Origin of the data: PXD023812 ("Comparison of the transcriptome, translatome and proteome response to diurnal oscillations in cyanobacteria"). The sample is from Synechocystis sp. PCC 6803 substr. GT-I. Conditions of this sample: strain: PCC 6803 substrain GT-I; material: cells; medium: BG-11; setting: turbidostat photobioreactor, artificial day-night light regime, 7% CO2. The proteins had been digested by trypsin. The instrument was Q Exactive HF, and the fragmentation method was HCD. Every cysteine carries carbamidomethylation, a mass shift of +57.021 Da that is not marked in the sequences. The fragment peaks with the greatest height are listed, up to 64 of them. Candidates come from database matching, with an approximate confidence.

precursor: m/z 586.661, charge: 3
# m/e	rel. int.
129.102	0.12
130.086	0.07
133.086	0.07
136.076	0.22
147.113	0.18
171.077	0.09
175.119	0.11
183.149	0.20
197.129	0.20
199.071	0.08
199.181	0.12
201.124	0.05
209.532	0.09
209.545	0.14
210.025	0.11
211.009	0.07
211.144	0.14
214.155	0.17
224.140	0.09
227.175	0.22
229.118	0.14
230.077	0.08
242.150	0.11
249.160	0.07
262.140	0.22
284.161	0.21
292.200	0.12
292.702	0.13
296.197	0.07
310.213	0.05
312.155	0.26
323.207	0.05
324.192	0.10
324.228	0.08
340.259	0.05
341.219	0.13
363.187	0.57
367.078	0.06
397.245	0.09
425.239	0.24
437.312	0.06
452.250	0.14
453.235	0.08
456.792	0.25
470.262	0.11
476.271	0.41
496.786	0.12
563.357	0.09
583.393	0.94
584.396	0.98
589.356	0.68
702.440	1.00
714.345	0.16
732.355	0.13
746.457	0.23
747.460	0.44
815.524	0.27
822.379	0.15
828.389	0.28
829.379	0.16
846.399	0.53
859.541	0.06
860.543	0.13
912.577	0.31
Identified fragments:
mz,ion
147.11,y1 +K
262.14,y2 +D
363.19,y3 +T
476.27,y4 +I
589.36,y5 +L
702.44,y6 +I
815.52,y7 +L
912.58,y8 +P
456.79,y8++
242.15,b2 +QL
341.22,b3 +V
470.26,b4 +E
732.36,b6 +FD
846.40,b7 +N
129.10,y1-H2O
130.09,y1-NH3
224.14,b2-H2O
323.21,b3-H2O
324.19,b3-NH3
452.25,b4-H2O
453.24,b4-NH3
714.35,b6-H2O
828.39,b7-H2O
829.38,b7-NH3
214.16,a2
183.15,int(PL-CO)
199.18,int(LI-CO)
201.12,int(VE-CO)
211.14,int(PL)
227.18,int(LI)
229.12,int(VE)
230.08,int(DN)
324.23,int(PLI)
340.26,int(LIL)
437.31,int(PLIL)
Hits:
* QLVEFDNPLILITDK [firm]
Modified residues: none | Calculated monoisotopic mass: 1756.9611 Da | Matched intensity: 57% | Cleavages seen: 12 of 14 | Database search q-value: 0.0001 | Source protein: Chaperonin GroEL 2 (groEL2, P22034) | Observed mass: 1756.961 Da | Residues the ladder does not order: Q1-L2, F5-D6